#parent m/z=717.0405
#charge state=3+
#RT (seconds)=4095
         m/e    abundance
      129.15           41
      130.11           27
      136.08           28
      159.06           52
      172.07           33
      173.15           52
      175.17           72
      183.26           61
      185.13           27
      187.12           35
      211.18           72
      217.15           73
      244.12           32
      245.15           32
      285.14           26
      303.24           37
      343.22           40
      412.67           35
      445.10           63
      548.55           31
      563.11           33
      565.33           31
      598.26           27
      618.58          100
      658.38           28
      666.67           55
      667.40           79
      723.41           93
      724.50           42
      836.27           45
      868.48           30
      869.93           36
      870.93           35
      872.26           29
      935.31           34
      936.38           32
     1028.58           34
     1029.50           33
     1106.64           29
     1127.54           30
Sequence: MLESQVDQIAVVIPAHNER (90%)
Modified residues: none; Molecular formula: C92H153N27O30S; Calculated mass: 2148.0997 Da; Error: -0.0 ppm; Intensity explained: 21%; Backbone bonds with an ion: 4 of 18; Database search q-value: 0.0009; Protein: 4,4'-diaponeurosporenoate glycosyltransferase (MSMEG_1097, A0QRF4); Location: 1-19; Observed mass: 2148.100 Da; Order not fixed by the main ion series: M1-V11, P14-E18
What each peak is: y1 (175.17), a2 (217.15), y6 (723.41), y6 13C (724.50), y7 (836.27), y8 (935.31)

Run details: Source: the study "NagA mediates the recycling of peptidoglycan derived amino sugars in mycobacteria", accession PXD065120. organism=Mycolicibacterium smegmatis. Sample conditions: material: whole cells; medium: Middlebrook 7H9; time: mid-exponential phase (OD600 0.8); genotype: nagA deletion mutant. Proteins were digested with trypsin. MS used: Orbitrap Fusion. Low-resolution MS/MS; allow 0.5 m/z on fragment masses.